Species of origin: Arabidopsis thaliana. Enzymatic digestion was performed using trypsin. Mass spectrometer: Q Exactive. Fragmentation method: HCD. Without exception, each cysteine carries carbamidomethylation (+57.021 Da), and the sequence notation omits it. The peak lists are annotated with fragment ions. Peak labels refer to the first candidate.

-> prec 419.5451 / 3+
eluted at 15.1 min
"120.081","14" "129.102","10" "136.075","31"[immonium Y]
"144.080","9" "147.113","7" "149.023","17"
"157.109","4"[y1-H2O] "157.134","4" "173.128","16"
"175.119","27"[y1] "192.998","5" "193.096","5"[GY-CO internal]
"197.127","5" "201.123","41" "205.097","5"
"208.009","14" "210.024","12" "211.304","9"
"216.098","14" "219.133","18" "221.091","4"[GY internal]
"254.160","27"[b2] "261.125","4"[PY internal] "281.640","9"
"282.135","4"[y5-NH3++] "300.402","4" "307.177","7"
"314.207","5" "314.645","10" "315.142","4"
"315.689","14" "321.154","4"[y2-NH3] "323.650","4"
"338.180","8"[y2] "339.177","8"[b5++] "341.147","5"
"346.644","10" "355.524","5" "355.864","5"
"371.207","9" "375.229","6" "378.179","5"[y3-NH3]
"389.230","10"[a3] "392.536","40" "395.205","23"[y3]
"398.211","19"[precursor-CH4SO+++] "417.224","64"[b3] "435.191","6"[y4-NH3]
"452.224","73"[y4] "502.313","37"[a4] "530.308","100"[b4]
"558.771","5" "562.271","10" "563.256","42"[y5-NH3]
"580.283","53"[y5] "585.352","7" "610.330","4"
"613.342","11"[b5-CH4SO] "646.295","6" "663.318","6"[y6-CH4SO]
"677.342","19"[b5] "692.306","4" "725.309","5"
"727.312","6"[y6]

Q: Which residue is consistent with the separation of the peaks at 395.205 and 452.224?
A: The gap comes to 57.019. The residue that fits is glycine (G), residue mass 57.021.

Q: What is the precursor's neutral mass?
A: By the relation M = (m/z − 1.00728) × 3, M is 1255.613 Da.

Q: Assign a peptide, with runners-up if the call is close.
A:
* RPYLM(ox)QGGYR	0.99